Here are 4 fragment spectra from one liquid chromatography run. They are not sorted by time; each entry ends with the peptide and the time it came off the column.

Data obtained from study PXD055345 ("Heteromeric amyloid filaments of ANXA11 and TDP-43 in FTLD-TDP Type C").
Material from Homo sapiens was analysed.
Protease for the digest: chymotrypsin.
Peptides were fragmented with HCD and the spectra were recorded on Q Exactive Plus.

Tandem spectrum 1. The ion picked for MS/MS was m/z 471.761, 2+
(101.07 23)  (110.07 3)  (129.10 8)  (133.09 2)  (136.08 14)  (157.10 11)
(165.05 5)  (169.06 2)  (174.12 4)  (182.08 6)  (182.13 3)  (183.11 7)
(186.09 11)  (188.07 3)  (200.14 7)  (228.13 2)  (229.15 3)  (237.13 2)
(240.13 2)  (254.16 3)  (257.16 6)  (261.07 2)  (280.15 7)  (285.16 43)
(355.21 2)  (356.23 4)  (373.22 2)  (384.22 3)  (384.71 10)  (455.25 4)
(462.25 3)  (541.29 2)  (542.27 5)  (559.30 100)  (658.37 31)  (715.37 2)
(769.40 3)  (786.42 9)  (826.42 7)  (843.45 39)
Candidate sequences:
1) VGQVPRTW: firm, 99%
Assigned peaks: 559.30 [y4+] | 285.16 [b3+] | 843.45 [y7+] | 658.37 [y5+] | 101.07 [Imm-Q] | 157.10 [b2+] | 186.09 [internal-GQ] | 384.71 [y6-H2O++] | 786.42 [y6+] | 129.10 [a2+] | 280.15 [y4++] | 826.42 [y7-NH3+] | 200.14 [internal-QV-CO] | 257.16 [a3+] | 542.27 [y4-NH3+] | 356.23 [a4+] | 254.16 [internal-PR] | 462.25 [y3+] | 769.40 [y6-NH3+] | 384.22 [b4+] | 228.13 [internal-QV] | 541.29 [y4-H2O+] | 355.21 [internal-PRT]
Recorded at 47.9 min

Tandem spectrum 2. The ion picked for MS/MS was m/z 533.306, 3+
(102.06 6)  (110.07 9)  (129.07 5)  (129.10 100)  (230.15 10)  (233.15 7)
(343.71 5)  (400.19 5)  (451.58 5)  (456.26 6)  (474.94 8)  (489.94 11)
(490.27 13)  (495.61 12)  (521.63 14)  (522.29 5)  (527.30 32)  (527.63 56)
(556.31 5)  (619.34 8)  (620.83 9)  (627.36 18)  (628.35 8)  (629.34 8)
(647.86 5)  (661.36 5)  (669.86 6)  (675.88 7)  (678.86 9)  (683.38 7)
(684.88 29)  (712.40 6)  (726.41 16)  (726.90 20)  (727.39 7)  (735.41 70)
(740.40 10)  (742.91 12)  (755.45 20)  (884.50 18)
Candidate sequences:
1) KTKENLEKTRHTL: firm, 99%
Assigned peaks: 735.41 [y12++] | 527.63 [precursor-NH3+++] | 527.30 [precursor-H2O+++] | 684.88 [y11++] | 726.90 [y12-NH3++] | 755.45 [y6+] | 884.50 [y7+] | 627.36 [y5+] | 726.41 [y12-H2O++] | 230.15 [b2+] | 620.83 [y10++] | 110.07 [Imm-H] | 675.88 [y11-H2O++] | 683.38 [b11++] | 233.15 [y2+] | 102.06 [Imm-E] | 556.31 [y9++]
Recorded at 13.1 min

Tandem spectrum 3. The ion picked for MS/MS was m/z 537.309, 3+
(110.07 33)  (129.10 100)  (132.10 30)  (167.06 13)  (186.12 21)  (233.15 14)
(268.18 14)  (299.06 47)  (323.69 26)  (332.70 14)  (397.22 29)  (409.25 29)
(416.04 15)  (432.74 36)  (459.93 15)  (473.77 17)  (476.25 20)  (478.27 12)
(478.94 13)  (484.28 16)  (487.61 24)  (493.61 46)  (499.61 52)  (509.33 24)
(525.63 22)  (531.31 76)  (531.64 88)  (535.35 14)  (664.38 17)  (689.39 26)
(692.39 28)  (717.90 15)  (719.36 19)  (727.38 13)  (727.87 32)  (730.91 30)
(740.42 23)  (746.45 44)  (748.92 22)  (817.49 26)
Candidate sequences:
1) HRLKEEASKRAATL: firm, 99%
Assigned peaks: 531.64 [precursor-NH3+++] | 531.31 [precursor-H2O+++] | 746.45 [y7+] | 432.74 [b7++] | 110.07 [Imm-H] | 730.91 [b13-H2O++] | 132.10 [y1+] | 409.25 [y8++] | 397.22 [b6++] | 689.39 [b12++] | 323.69 [b5-H2O++] | 817.49 [y8+] | 476.25 [b8++] | 473.77 [y9++] | 664.38 [b5+] | 233.15 [y2+] | 268.18 [b4++] | 332.70 [b5++] | 535.35 [b4+]
Recorded at 17.5 min

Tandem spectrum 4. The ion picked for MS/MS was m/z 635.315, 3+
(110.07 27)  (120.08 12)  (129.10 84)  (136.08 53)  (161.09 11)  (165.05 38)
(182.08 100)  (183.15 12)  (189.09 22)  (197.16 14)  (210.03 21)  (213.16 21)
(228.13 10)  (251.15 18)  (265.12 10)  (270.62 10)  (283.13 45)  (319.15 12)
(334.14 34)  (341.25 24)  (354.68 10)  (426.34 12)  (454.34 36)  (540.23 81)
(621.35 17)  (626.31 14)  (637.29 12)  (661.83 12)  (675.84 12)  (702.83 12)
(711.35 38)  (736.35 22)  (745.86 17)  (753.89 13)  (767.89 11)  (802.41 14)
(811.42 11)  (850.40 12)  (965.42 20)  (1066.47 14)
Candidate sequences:
1) RHMDPVNDTKGVAISTY: firm, 99%
Assigned peaks: 182.08 [y1+] | 540.23 [b4+] | 136.08 [Imm-Y] | 283.13 [y2+] | 711.35 [b13++] | 110.07 [Imm-H] | 736.35 [b6+] | 189.09 [internal-ST] | 965.42 [b8+] | 1066.47 [b9+] | 802.41 [b15-H2O++] | 626.31 [b11++] | 702.83 [b13-NH3++] | 319.15 [b5++] | 675.84 [b12++] | 637.29 [b5+] | 850.40 [b7+] | 161.09 [internal-ST-CO] | 811.42 [b15++] | 767.89 [b14++] | 228.13 [internal-GVA] | 265.12 [y2-H2O+] | 270.62 [b4++]
Recorded at 49.5 min